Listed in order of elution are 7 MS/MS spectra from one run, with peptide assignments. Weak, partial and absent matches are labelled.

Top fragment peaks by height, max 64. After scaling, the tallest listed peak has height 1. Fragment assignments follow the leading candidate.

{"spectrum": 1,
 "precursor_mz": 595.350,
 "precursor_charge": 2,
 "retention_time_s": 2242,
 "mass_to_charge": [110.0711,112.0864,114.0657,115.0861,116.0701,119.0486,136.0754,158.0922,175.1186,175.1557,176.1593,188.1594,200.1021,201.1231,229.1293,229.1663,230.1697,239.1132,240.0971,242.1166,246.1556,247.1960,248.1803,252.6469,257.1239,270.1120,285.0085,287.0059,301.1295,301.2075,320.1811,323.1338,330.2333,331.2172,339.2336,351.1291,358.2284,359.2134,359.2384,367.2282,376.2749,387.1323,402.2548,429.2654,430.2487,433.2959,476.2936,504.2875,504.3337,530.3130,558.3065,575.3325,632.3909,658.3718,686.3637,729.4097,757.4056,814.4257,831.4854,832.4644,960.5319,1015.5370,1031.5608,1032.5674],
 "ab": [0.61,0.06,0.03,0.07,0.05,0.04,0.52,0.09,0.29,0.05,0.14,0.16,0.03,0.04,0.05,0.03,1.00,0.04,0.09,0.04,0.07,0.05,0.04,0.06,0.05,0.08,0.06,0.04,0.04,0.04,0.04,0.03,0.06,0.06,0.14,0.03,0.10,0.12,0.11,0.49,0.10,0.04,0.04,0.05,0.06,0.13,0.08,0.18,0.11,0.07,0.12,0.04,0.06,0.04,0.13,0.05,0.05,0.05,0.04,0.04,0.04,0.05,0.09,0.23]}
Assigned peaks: 376.27 -> y1 +K[TMT6plex], 433.30 -> y2 +G, 504.33 -> y3 +A, 632.39 -> y4 +Q, 832.46 -> y6 +AQ[Deamidated], 358.23 -> b1 +[TMT6plex]-Q, 429.27 -> b2 +A, 558.31 -> b3 +Q[Deamidated], 686.36 -> b4 +Q, 757.41 -> b5 +A, 814.43 -> b6 +G, 330.23 -> a1, 530.31 -> a3, 658.37 -> a4, 729.41 -> a5, 230.17 -> cleaved tag
Ranked matches:
1) [TMT6plex]-QAQ[Deamidated]QAGK[TMT6plex] - 0.70
2) [TMT6plex]-Q[Deamidated]AQQAGK[TMT6plex] - 0.25
Positional isomers that this scan does not fully resolve.

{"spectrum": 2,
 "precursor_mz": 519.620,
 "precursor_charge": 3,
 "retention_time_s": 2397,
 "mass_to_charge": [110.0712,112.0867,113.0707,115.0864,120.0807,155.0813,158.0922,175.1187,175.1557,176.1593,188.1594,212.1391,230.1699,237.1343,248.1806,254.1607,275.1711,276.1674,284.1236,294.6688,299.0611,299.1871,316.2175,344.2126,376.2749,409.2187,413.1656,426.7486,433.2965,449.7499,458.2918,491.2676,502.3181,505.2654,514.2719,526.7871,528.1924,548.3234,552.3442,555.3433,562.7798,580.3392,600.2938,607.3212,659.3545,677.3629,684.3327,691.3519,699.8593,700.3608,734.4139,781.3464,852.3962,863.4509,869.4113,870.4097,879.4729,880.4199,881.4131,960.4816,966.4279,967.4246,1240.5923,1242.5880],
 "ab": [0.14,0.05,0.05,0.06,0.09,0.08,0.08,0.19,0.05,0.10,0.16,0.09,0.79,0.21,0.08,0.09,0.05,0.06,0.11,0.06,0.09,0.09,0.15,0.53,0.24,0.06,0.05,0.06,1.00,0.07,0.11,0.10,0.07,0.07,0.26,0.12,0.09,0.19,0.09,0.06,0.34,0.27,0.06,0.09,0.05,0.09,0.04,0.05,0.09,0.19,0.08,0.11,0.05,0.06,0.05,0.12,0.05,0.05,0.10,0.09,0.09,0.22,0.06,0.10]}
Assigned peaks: 376.27 -> y1 +K[TMT6plex], 433.30 -> y2 +G, 548.32 -> y3 +N[Deamidated], 677.36 -> y4 +E, 960.48 -> y7 +PGE, 607.32 -> y9^2 +PR, 344.21 -> b1 +[TMT6plex]-N, 299.19 -> b3^2 +PR, 505.27 -> b7^2, 562.78 -> b8^2 +N[Deamidated], 659.35 -> y4-H2O, 580.34 -> b3-NH3, 734.41 -> b5-NH3, 863.45 -> b6-NH3, 316.22 -> a1, 284.12 -> internal-PGE, 413.17 -> internal-PGEE, 528.19 -> internal-PGEEN[Deamidated], 112.09 -> imm R-NH3, 230.17 -> cleaved tag
Ranked matches:
1) [TMT6plex]-NPRPGEEN[Deamidated]GK[TMT6plex] - 0.99
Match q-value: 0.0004

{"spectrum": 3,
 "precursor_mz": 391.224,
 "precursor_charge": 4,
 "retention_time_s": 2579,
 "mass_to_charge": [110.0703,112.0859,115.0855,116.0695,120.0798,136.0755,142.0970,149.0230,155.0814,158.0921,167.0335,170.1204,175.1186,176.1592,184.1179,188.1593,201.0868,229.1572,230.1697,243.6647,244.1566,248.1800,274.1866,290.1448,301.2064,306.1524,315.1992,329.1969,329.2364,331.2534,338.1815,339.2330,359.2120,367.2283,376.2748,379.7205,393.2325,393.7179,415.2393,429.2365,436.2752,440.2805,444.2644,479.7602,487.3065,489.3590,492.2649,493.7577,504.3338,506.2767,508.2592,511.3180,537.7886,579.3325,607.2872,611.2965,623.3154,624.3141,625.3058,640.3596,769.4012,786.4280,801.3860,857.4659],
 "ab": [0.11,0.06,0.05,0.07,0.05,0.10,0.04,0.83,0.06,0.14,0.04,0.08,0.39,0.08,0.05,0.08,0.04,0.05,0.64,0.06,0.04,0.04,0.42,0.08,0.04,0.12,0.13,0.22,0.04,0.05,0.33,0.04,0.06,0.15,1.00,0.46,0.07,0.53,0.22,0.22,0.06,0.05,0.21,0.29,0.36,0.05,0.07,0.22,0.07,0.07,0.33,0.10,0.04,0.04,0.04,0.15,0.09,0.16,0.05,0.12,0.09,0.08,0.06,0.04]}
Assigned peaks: 376.27 -> y1 +K[TMT6plex], 504.33 -> y2 +Q, 301.21 -> b1 +[TMT6plex]-A, 229.16 -> b2^2 +R, 329.20 -> b4^2 +AE, 786.43 -> b5 +E, 393.72 -> b5^2, 857.47 -> b6 +A, 429.24 -> b6^2, 493.76 -> b7^2 +E, 487.31 -> y2-NH3, 244.16 -> y2-NH3^2, 440.28 -> b2-NH3, 511.32 -> b3-NH3, 640.36 -> b4-NH3, 769.40 -> b5-NH3, 112.09 -> imm R-NH3, 230.17 -> cleaved tag
Ranked matches:
1) [TMT6plex]-ARAEEAEAQK[TMT6plex] at M+1 - 0.99
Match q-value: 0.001

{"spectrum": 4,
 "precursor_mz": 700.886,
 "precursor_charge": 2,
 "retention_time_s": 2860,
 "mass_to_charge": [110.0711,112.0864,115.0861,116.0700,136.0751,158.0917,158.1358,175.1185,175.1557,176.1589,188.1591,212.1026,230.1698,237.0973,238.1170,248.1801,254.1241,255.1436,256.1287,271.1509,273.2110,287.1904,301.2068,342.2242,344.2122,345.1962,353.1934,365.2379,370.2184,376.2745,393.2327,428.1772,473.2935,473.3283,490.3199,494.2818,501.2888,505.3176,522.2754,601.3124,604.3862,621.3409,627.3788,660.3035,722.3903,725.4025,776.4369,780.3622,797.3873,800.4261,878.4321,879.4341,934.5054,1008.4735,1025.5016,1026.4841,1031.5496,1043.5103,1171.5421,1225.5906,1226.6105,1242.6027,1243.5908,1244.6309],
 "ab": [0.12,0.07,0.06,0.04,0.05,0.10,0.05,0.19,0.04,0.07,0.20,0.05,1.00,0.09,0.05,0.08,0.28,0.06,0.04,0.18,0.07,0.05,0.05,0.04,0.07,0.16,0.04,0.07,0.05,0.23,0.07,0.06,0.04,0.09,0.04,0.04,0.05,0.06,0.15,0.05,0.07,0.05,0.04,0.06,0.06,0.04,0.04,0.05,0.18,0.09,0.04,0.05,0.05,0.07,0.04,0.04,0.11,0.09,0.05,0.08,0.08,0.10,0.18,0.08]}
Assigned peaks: 376.27 -> y1 +K[TMT6plex], 505.32 -> y2 +E, 604.39 -> y3 +V, 776.44 -> y5 +GD, 934.51 -> y7 +SA, 1031.55 -> y8 +P, 271.15 -> b2 +NR, 370.22 -> b3 +V, 797.39 -> b8, 1025.50 -> b10 +VE, 254.12 -> b2-NH3, 353.19 -> b3-NH3, 780.36 -> b8-NH3, 879.43 -> b9-NH3, 1008.47 -> b10-NH3, 342.22 -> a3, 238.12 -> internal-PSA-H2O, 256.13 -> internal-PSA, 428.18 -> internal-PSAGD, 112.09 -> imm R-NH3, 230.17 -> cleaved tag
Ranked matches:
1) NRVPSAGDVEK[TMT6plex] - 0.99
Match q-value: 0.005

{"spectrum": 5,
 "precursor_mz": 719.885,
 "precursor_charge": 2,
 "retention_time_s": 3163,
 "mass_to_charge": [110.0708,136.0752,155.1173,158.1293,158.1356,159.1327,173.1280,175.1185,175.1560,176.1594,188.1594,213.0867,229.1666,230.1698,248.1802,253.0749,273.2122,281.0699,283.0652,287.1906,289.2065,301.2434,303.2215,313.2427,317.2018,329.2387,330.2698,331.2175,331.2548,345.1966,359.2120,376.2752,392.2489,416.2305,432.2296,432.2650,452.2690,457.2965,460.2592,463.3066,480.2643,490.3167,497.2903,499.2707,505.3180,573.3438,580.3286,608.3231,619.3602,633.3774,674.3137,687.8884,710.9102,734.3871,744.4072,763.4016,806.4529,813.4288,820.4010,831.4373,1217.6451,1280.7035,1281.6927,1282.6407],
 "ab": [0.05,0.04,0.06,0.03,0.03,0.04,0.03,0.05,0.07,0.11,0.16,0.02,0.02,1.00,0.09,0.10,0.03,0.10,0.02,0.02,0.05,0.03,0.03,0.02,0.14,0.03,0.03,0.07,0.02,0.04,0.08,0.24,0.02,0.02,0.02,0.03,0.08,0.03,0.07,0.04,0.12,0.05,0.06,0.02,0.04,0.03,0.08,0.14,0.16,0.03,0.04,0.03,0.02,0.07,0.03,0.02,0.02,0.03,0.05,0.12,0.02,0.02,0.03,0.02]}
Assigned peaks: 376.28 -> y1 +K[TMT6plex], 490.32 -> y2 +N, 619.36 -> y3 +E, 734.39 -> y4 +N[Deamidated], 831.44 -> y5 +P, 317.20 -> b1 +[TMT6plex]-S, 480.26 -> b2 +Y, 608.32 -> b3 +Q, 820.40 -> b5 +PN[Deamidated], 813.43 -> y5-H2O, 289.21 -> a1, 452.27 -> a2, 580.33 -> a3, 136.08 -> imm Y, 230.17 -> cleaved tag
Ranked matches:
1) [TMT6plex]-SYQPN[Deamidated]ENK[TMT6plex] - 0.99
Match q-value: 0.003

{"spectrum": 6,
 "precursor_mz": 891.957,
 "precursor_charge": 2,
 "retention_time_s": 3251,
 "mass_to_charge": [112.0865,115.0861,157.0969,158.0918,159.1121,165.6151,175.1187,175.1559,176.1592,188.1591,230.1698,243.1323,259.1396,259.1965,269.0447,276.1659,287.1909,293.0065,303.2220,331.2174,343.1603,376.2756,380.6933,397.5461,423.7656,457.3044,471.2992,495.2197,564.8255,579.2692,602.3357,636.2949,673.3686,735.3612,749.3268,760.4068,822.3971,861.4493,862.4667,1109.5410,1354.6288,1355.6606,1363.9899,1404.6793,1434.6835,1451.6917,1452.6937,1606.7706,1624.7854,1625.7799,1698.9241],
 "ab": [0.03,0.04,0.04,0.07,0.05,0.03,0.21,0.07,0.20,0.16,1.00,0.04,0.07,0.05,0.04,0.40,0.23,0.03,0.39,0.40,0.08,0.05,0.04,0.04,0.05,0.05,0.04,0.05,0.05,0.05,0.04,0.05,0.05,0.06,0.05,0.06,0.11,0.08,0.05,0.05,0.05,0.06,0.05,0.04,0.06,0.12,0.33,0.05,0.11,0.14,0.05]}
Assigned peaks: 175.12 -> y1 +R, 276.17 -> y2 +T, 579.27 -> y5 +SSE, 636.29 -> y6 +G, 735.36 -> y7 +V, 822.40 -> y8 +S, 1109.54 -> y11 +STV, 1354.63 -> y14 +SSA, 1451.69 -> y15 +P, 331.22 -> b1 +[TMT6plex]-T, 602.34 -> b4 +PSS, 673.37 -> b5 +A, 760.41 -> b6 +S, 861.45 -> b7 +T, 158.09 -> y1-NH3, 259.14 -> y2-NH3, 1434.68 -> y15-NH3, 303.22 -> a1, 157.10 -> internal-VG, 343.16 -> internal-PSSA, 112.09 -> imm R-NH3, 230.17 -> cleaved tag, 1452.69 -> y15 iso1
Ranked matches:
1) [TMT6plex]-TPSSASTVSVGSSETR at M+1 - 0.99
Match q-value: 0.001

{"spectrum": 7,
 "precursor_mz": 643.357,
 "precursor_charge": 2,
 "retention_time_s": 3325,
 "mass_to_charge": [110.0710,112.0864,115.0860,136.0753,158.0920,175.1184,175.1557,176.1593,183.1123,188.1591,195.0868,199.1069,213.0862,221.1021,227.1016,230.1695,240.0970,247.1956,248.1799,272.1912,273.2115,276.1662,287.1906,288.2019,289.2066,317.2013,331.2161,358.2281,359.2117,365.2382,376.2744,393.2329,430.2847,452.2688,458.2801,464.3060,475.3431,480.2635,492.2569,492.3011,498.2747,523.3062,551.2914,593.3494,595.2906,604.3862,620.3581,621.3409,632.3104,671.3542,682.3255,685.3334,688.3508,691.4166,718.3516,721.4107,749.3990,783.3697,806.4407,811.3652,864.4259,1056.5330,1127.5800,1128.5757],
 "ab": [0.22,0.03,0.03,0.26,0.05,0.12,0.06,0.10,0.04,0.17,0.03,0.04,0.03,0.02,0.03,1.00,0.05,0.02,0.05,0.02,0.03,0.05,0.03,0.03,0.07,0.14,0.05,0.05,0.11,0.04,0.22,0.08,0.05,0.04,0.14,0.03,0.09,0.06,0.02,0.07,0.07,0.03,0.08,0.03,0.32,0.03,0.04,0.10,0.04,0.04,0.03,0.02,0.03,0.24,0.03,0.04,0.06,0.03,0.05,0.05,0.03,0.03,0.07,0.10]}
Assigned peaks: 376.27 -> y1 +K[TMT6plex], 475.34 -> y2 +V, 604.39 -> y3 +E, 691.42 -> y4 +S, 806.44 -> y5 +N[Deamidated], 317.20 -> b1 +[TMT6plex]-S, 480.26 -> b2 +Y, 595.29 -> b3 +N[Deamidated], 682.33 -> b4 +S, 811.37 -> b5 +E, 289.21 -> a1, 452.27 -> a2, 783.37 -> a5, 136.08 -> imm Y, 230.17 -> cleaved tag
Ranked matches:
1) [TMT6plex]-SYN[Deamidated]SEVK[TMT6plex] - 0.99
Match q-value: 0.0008

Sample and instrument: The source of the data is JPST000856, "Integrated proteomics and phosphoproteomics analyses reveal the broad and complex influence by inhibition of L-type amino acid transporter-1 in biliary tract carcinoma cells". This sample is of Homo sapiens origin. The sample: strain: KKU-213; material: biliary tract cancer cells; extract: whole proteome. Digestion enzyme: trypsin. Instrument of acquisition: Q Exactive.